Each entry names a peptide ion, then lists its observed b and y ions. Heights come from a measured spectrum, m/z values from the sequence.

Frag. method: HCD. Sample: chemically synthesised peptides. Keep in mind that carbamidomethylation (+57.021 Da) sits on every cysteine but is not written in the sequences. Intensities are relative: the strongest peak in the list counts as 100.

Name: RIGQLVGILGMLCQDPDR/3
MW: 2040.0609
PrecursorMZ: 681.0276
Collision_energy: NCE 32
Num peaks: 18
175.119 41 y1
362.727 9 b7^2
387.199 96 y3
419.269 12 b8^2
502.226 28 y4
568.357 24 b5
630.284 25 y5
667.425 26 b6
724.446 100 b7
790.315 96 y6
837.531 100 b8
903.399 57 y7
950.615 12 b9
1007.636 58 b10
1034.439 34 y8
1091.461 98 y9
1138.677 38 b11
1204.545 14 y10

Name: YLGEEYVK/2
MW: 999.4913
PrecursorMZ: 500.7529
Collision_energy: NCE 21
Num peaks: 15
147.113 3 y1
246.181 1 y2
277.155 38 b2
334.176 1 b3
362.679 1 y6^2
409.245 1 y3
419.221 2 y7^2
463.219 1 b4
538.287 2 y4
592.261 1 b5
667.330 2 y5
724.351 100 y6
755.325 1 b6
837.435 11 y7
854.393 1 b7

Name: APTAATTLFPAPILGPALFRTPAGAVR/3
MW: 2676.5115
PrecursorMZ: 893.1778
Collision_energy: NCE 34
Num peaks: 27
169.097 13 b2
175.119 10 y1
270.145 15 b3
274.187 1 y2
341.182 12 b4
412.219 9 b5
414.246 1 y8^2
513.267 4 b6
570.336 1 y6
614.314 3 b7
628.367 2 y12^2
656.878 2 y13^2
671.383 2 y7
713.420 2 y14^2
727.398 2 b8
818.488 9 y16^2
854.007 5 y17^2
874.467 1 b9
902.533 100 y18^2
976.067 51 y19^2
1032.609 22 y20^2
1083.133 20 y21^2
1133.657 26 y22^2
1169.176 15 y23^2
1204.694 7 y24^2
1255.218 5 y25^2
1255.727 5 y12

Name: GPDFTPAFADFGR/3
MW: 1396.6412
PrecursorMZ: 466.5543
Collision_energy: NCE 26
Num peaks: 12
155.081 6 b2
232.140 17 y2
270.108 9 b3
283.140 6 y5^2
356.674 15 y6^2
379.209 60 y3
494.236 100 y4
565.273 97 y5
615.277 4 b6
686.314 9 b7
712.341 34 y6
783.378 15 y7

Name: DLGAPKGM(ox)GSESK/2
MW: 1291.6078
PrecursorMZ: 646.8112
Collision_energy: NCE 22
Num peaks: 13
147.113 4 y1
229.118 7 b2
234.145 42 y2
286.140 37 b3
357.177 39 b4
468.726 47 y9^2
504.245 9 y10^2
532.756 48 y11^2
589.298 100 y12^2
711.298 10 y7
936.445 71 y9
1059.478 28 b11
1064.504 6 y11

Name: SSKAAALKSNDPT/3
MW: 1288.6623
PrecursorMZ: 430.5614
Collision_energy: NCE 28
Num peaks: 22
120.066 7 y1
175.071 5 b2
217.118 32 y2
223.124 1 b5^2
258.642 1 b6^2
303.166 4 b3
332.145 1 y3
374.203 9 b4
379.232 1 b8^2
422.748 2 b9^2
445.241 5 b5
479.769 10 b10^2
516.278 17 b6
537.283 100 b11^2
585.809 1 b12^2
629.362 14 b7
661.315 3 y6
757.457 2 b8
774.399 1 y7
844.489 1 b9
958.532 1 b10
1073.559 1 b11

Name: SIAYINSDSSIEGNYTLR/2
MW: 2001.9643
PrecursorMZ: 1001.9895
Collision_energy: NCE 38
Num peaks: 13
175.119 75 y1
201.123 87 b2
272.160 100 b3
389.251 8 y3
435.224 9 b4
723.378 65 y6
852.421 42 y7
965.505 13 y8
1052.537 15 y9
1139.569 51 y10
1254.596 12 y11
1341.628 30 y12
1455.671 30 y13